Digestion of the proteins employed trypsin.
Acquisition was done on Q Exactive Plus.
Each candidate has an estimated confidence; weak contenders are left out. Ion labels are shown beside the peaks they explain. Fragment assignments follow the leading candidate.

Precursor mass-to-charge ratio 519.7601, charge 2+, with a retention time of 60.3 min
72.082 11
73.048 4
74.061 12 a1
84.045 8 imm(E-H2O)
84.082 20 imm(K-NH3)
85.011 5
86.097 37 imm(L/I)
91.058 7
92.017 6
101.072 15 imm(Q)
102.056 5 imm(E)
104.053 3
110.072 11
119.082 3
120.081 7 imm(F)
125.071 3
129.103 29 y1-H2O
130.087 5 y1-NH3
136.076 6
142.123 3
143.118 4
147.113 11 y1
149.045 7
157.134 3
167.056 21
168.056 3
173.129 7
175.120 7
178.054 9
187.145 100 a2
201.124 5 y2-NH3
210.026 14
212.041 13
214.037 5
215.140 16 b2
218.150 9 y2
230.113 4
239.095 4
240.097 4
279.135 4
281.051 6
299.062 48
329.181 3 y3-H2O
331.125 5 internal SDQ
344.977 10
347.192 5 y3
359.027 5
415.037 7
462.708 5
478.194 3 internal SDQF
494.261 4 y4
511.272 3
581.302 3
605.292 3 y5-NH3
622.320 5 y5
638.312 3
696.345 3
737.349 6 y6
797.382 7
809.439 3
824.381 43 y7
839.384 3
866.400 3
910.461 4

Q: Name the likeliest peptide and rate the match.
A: TLSDQFEAK
Conf.: near certain, 99%

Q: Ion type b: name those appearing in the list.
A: b2.

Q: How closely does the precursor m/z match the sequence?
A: The m/z should be 519.7587 in theory, so the error is +2.6 ppm.

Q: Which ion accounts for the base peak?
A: mz=187.145; ion=a2; description=the first 2 residues (TL), charge 1+, minus CO